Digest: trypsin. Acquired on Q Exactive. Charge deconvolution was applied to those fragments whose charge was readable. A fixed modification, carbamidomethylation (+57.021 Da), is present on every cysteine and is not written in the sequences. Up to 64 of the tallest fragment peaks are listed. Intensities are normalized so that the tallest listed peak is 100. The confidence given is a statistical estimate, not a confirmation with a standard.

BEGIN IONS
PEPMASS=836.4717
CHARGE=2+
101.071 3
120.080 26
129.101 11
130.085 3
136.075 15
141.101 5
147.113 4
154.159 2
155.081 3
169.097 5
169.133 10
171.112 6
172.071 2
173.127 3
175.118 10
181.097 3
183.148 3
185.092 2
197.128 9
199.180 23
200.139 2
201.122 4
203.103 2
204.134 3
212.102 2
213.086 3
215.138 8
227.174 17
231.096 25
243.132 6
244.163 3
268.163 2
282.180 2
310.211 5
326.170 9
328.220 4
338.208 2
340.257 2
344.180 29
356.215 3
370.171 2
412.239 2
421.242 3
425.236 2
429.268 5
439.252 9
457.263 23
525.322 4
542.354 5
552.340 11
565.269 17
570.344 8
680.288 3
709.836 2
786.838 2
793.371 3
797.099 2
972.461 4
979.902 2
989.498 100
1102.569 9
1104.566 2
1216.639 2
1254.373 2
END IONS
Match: LITELLPVIDNFER
Conf.: 99%
Also possible: none in contention
Mods: none; Calculated mass: 1670.9243 Da; Error: +2.7 ppm; Measured neutral mass: 1670.929 Da
Marked peaks: 120.080 -> F immonium, 169.133 -> internal PV-CO, 175.118 -> y1, 197.128 -> internal PV, 199.180 -> a2, 213.086 -> internal TE-H2O, 215.138 -> internal IT, 227.174 -> b2, 231.096 -> internal TE, 243.132 -> internal EL, 310.211 -> b3-H2O, 326.170 -> internal ITE-H2O, 328.220 -> b3, 344.180 -> internal ITE, 356.215 -> internal ELL, 425.236 -> internal PVID, 429.268 -> a4, 439.252 -> b4-H2O, 457.263 -> b4, 542.354 -> a5, 552.340 -> b5-H2O, 565.269 -> y4, 570.344 -> b5, 680.288 -> y5, 793.371 -> y6, 972.461 -> y8-NH3, 989.498 -> y8, 1102.569 -> y9